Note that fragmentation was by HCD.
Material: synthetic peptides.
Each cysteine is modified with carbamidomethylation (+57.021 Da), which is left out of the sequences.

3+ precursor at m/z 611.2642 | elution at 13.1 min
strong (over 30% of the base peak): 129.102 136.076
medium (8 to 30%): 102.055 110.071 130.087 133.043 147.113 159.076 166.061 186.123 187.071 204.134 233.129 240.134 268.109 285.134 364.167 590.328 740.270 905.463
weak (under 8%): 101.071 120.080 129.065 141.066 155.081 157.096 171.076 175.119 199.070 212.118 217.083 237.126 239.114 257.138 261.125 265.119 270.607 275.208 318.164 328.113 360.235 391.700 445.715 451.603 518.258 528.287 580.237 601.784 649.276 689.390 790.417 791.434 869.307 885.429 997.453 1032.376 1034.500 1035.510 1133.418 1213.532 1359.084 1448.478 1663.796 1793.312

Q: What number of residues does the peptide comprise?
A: The peptide has 15 residues.

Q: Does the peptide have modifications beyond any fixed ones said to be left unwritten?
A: Modifications to report: none.

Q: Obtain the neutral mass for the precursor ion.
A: Multiplying (m/z − 1.00728) by 3 gives a neutral mass of 1830.771 Da.

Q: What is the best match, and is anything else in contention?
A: FHTGQKTYECSECGK
Reliability: 99%

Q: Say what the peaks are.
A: imm. Q = 101.071, imm. E = 102.055, imm. H = 110.071, imm. F = 120.080, y1-H2O = 129.102, y1-NH3 = 130.087, imm. C(cam) = 133.043, imm. Y = 136.076, y1 = 147.113, y2-H2O = 186.123, y2 = 204.134, a2 = 257.138, b2 = 285.134, y3 = 364.167, b7-H2O(2+) = 391.700, y5 = 580.237, y6 = 740.270, y7 = 869.307, y8 = 1032.376, y9 = 1133.418

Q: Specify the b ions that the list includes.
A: b2.

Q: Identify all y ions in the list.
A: y1, y2, y3, y5, y6, y7, y8 and y9.

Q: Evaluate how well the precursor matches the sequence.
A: Using the theoretical m/z of 611.2628, one obtains an error of +2.3 ppm.

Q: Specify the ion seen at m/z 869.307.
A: At m/z 869.307 the ion is y7, which denotes the last 7 residues (ECSECGK), charge 1+.